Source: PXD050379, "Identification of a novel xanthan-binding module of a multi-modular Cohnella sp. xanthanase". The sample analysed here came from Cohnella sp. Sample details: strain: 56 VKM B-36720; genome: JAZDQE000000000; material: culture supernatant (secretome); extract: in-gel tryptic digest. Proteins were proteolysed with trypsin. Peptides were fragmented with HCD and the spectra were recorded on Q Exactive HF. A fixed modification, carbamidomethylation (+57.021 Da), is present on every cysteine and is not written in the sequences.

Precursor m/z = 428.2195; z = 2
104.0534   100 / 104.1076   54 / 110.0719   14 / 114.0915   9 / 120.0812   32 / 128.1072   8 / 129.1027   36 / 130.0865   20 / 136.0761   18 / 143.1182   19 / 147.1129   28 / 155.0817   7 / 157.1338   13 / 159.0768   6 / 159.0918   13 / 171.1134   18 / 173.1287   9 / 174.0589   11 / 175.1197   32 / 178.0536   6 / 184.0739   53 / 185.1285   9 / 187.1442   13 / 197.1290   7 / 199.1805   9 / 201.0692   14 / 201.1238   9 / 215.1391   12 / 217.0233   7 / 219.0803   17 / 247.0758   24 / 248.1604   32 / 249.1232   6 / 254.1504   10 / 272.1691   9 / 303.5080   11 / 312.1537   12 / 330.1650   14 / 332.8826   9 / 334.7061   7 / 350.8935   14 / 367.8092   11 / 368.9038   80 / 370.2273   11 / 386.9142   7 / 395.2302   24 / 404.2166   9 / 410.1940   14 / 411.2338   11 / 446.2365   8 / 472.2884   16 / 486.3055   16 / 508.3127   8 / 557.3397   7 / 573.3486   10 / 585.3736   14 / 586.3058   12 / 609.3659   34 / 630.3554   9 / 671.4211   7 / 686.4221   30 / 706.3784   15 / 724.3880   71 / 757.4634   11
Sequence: MDTLFTK (almost certain)
Modified residues: none; Monoisotopic mass: 854.4208 Da; Precursor mass error: +4.3 ppm; Share of listed intensity explained: 39%; Backbone bonds with an ion: 6 of 6; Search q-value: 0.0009; Protein match: Histidine triad nucleotide-binding protein (KB449_16750, A0ABT6TK50); Precursor neutral mass: 854.424 Da; Stretches of unproven order: none
Fragment matches: 104.0534: M immonium; 120.0812: F immonium; 129.1027: y(1)-H2O; 130.0865: y(1)-NH3; 147.1129: y(1); 219.0803: a(2); 247.0758: b(2); 248.1604: y(2); 312.1537: int DTL-H2O; 330.1650: int DTL; 395.2302: y(3); 508.3127: y(4); 609.3659: y(5); 706.3784: y(6)-H2O; 724.3880: y(6)